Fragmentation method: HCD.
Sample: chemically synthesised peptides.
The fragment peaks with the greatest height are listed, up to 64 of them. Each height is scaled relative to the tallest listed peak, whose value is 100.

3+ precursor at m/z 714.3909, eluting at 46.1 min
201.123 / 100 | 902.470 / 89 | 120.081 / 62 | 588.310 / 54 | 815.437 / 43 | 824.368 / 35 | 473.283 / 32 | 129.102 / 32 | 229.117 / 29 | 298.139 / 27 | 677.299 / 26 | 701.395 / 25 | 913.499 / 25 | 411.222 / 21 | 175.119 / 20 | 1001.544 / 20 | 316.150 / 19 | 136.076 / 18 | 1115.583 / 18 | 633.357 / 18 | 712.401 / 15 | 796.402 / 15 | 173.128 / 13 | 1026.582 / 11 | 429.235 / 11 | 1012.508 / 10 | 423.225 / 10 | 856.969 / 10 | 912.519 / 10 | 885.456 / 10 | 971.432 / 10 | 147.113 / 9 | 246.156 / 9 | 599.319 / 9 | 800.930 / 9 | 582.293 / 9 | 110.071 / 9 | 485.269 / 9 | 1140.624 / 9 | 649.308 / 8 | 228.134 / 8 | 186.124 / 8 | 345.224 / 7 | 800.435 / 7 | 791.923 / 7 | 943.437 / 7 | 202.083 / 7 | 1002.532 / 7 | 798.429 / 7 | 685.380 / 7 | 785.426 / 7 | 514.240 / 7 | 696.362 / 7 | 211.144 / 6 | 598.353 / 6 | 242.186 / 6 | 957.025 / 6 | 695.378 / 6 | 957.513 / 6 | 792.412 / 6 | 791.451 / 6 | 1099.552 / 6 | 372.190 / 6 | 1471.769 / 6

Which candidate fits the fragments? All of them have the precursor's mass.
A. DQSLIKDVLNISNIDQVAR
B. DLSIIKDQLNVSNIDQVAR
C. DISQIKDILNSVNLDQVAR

B, namely DLSIIKDQLNVSNIDQVAR. b and y ions matched: 9 for A, 18 for B and 16 for C.

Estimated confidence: secure, 99%
Interpreted peaks:
175.119  y1
201.123  a2
202.083  internal SN
228.134  internal LN
229.117  b2
242.186  internal IK
246.156  y2
298.139  b3-H2O
316.150  b3
345.224  y3
372.190  internal KDQ
411.222  b4-H2O
429.235  b4
473.283  y4
485.269  internal IKDQ
588.310  y5
701.395  y6
815.437  y7
856.969  y15^2
902.470  y8
913.499  b8
957.025  y17^2
1001.544  y9
1026.582  b9
1115.583  y10
1140.624  b10